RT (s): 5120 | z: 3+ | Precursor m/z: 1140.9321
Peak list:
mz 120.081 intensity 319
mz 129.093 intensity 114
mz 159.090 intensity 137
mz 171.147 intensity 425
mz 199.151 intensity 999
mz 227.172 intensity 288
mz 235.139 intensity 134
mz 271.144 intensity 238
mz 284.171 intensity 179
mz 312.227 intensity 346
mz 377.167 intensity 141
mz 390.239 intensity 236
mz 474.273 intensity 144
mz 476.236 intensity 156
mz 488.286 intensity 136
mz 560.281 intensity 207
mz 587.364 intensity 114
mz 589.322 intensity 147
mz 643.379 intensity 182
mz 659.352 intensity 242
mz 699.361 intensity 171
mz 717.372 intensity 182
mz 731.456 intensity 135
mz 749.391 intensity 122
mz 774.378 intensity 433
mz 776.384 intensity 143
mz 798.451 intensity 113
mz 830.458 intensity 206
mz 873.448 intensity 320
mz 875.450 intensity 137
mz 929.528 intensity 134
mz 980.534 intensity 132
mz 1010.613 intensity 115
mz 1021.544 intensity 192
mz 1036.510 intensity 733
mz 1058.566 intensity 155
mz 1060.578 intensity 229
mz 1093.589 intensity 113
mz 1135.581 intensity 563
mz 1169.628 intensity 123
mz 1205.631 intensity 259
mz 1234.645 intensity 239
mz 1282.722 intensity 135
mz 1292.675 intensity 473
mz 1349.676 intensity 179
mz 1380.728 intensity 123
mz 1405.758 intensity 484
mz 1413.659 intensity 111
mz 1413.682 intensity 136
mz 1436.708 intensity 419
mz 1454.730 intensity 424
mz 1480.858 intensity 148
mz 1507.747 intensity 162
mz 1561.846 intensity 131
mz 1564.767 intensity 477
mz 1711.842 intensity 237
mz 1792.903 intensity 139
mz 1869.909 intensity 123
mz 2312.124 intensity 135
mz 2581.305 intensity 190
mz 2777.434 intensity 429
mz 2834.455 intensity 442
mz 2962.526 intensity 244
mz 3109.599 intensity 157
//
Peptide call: VVIFGAGPVGLVTGNVASAFGASDVVYVDVFEHK, 0.99
Theoretical neutral mass: 3419.7765 Da | Neutral mass: 3419.774 Da | Residues the ladder does not order: V1-I3, G5-A6, P8-V9, G10-L11, T13-V16, S18-A19, F31-E32, H33-K34
Labelled peaks:
| m/z | ion |
|---|---|
| 120.081 | imm F |
| 171.147 | a_2 |
| 284.171 | y_2 |
| 312.227 | b_3 |
| 560.281 | y_4 |
| 587.364 | b_6 |
| 659.352 | y_5 |
| 774.378 | y_6 |
| 873.448 | y_7 |
| 1010.613 | b_11 |
| 1036.510 | y_8 |
| 1135.581 | y_9 |
| 1234.645 | y_10 |
| 1349.676 | y_11 |
| 1436.708 | y_12 |
| 1480.858 | b_16 |
| 1507.747 | y_13 |
| 1564.767 | y_14 |
| 1711.842 | y_15 |
| 1869.909 | y_17 |
| 2312.124 | y_22 |
| 2581.305 | y_25 |
| 2777.434 | y_27 |
| 2834.455 | y_28 |
| 2962.526 | y_30 |
| 3109.599 | y_31 |

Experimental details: The peptides come from proteins digested with trypsin.